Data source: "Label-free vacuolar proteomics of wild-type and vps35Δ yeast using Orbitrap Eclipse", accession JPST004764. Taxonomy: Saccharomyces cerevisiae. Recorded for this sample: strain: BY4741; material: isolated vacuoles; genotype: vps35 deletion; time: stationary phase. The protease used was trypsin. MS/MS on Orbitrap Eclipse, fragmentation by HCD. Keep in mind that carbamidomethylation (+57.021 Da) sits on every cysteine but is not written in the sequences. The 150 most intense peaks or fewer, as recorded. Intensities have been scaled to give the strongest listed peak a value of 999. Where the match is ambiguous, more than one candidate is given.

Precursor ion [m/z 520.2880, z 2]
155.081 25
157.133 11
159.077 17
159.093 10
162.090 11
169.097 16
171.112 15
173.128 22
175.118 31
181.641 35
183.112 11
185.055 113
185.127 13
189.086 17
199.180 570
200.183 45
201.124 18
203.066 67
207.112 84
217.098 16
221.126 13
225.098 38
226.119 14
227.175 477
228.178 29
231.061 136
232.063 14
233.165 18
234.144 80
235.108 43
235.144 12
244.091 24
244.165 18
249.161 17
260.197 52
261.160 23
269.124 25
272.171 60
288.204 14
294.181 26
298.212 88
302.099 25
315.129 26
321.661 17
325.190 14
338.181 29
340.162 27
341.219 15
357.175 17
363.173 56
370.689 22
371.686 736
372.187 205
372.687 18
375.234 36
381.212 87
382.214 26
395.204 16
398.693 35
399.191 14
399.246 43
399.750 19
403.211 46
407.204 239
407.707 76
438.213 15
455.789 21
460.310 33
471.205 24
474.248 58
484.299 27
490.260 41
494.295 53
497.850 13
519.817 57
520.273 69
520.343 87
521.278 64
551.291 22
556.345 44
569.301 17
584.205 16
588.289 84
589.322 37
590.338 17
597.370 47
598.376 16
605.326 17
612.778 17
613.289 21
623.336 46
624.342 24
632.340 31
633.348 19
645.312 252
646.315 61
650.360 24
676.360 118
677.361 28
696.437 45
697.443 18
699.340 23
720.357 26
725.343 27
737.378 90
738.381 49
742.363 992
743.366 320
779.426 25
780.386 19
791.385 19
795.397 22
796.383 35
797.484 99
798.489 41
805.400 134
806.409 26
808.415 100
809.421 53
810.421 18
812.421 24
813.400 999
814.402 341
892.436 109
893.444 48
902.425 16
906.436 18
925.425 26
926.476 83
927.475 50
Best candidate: IIAPGNAMPR
Match confidence: 0.99
Chemical formula: C45H78N14O12S | Calculated monoisotopic mass: 1038.5644 Da | Mass error: -2.9 ppm | Share of listed intensity explained: 64% | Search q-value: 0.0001 | From protein: Vacuolar basic amino acid transporter VSB1 (VSB1, P53273) | Position in protein: 968-977 | Order not fixed by the main ion series: none
Assignments: y1 = 175.118, y2 = 272.171, y3 = 403.211, y4 = 474.248, y5 = 588.289, y6 = 645.312, y7 = 742.363, y7^2 = 371.686, y8 = 813.400, y8^2 = 407.204, y9 = 926.476, b2 = 227.175, b3 = 298.212, y7-NH3 = 725.343, y7-NH3^2 = 363.173, y8-NH3^2 = 398.693, a2 = 199.180, PG internal = 155.081, IA-CO internal = 157.133, AP internal = 169.097, IA internal = 185.127, APG internal = 226.119, PGN internal = 269.124, APGN internal = 340.162, a2 13C = 200.183, b2 13C = 228.178, y7^2 13C = 372.187, y7^2 13C2 = 372.687, y8-NH3^2 13C = 399.191, y8^2 13C = 407.707, y6 13C = 646.315, y7 13C = 743.366, y8 13C = 814.402, y9 13C = 927.475